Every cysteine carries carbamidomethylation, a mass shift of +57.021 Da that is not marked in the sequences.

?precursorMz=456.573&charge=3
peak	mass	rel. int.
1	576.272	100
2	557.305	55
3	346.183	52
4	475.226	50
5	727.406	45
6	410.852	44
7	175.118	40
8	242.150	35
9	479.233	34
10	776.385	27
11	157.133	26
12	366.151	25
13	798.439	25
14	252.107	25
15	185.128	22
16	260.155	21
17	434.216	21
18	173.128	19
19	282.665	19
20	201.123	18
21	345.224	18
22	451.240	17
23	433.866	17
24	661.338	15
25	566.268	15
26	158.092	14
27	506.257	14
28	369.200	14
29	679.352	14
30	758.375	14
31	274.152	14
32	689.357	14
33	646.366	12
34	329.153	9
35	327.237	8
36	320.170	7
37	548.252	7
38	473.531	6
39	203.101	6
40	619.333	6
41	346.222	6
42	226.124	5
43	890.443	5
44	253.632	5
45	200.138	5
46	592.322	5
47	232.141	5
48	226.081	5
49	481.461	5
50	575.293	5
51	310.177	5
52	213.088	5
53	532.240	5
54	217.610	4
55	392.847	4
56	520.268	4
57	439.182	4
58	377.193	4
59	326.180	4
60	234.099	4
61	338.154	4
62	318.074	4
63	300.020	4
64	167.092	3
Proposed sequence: GGHNLLSLTENGR
Confidence: 99%
PTMs: none | Chemical formula: C56H94N20O20 | Share of listed intensity explained: 48% | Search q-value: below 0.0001 | Protein's organism: Pseudomonas aeruginosa | Precursor neutral mass: 1366.697 Da | Order taken from the database: G1-H3
Peaks accounted for: y1-NH3 at 158.092, int(LS-CO) at 173.128, y1 at 175.118, int(LS) at 201.123, y2 at 232.141, b3-H2O at 234.099, b3 at 252.107, y3-NH3 at 329.153, a4 at 338.154, y3 at 346.183, b4 at 366.151, a5 at 451.240, y4 at 475.226, b5 at 479.233, b6-NH3 at 575.293, y5 at 576.272, b6 at 592.322, b7-H2O at 661.338, b7 at 679.352, y6 at 689.357, y7-H2O at 758.375, y7 at 776.385

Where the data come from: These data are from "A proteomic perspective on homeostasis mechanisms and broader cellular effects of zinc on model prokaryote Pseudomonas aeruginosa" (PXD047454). This one is from Pseudomonas aeruginosa PAO1. Conditions of this sample: material: cells; medium: M9 minimal medium; time: 16 h (mid-log phase). Digestion enzyme: trypsin. Instrument used: Q Exactive.